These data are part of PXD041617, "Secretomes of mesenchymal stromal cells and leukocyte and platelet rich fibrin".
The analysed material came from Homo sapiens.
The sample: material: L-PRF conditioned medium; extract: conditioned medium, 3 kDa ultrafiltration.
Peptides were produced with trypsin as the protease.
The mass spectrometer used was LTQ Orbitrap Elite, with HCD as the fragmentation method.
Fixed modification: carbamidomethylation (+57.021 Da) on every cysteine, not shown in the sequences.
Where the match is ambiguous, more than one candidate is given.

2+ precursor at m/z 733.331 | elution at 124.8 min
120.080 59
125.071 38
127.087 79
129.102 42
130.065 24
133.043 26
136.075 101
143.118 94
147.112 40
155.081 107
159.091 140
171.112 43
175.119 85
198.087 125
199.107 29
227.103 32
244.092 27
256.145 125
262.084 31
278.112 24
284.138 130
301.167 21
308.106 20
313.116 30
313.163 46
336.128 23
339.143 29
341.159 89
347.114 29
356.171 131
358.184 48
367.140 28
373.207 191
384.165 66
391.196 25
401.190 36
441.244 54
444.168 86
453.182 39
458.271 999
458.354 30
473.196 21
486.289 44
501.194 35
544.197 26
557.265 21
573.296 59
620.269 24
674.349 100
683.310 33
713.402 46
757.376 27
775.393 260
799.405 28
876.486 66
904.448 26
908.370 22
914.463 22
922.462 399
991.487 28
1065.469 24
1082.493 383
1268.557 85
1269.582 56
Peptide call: (carb)-GPWCFTTDPSVR, very likely
Mods: carbamylation on the N-terminus
Cleavages seen: 9 of 11
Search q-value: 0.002
From protein: Plasminogen (PLG, P00747)
Protein positions: 434-445
Measured neutral mass: 1464.647 Da
Order taken from the database: P9-V11
Assignments:
120.080 59 Imm-F
125.071 38 unassigned
127.087 79 unassigned
129.102 42 unassigned
130.065 24 unassigned
133.043 26 Imm-C(cam)
136.075 101 unassigned
143.118 94 unassigned
147.112 40 unassigned
155.081 107 unassigned
159.091 140 Imm-W
171.112 43 unassigned
175.119 85 y1
198.087 125 b2
199.107 29 unassigned
227.103 32 unassigned
244.092 27 unassigned
256.145 125 int. PW-CO
262.084 31 unassigned
278.112 24 unassigned
284.138 130 int. PW
301.167 21 unassigned
308.106 20 int. CF
313.116 30 unassigned
313.163 46 unassigned
336.128 23 unassigned
339.143 29 unassigned
341.159 89 unassigned
347.114 29 int. WC
356.171 131 a3
358.184 48 unassigned
367.140 28 unassigned
373.207 191 unassigned
384.165 66 b3
391.196 25 unassigned
401.190 36 unassigned
441.244 54 y4-NH3
444.168 86 int. PWC
453.182 39 unassigned
458.271 999 y4
458.354 30 unassigned
473.196 21 unassigned
486.289 44 unassigned
501.194 35 unassigned
544.197 26 b4
557.265 21 unassigned
573.296 59 y5
620.269 24 unassigned
674.349 100 y6
683.310 33 y11++
713.402 46 unassigned
757.376 27 y7-H2O
775.393 260 y7
799.405 28 unassigned
876.486 66 unassigned
904.448 26 y8-H2O
908.370 22 unassigned
914.463 22 unassigned
922.462 399 y8
991.487 28 unassigned
1065.469 24 y9-NH3
1082.493 383 y9
1268.557 85 unassigned
1269.582 56 unassigned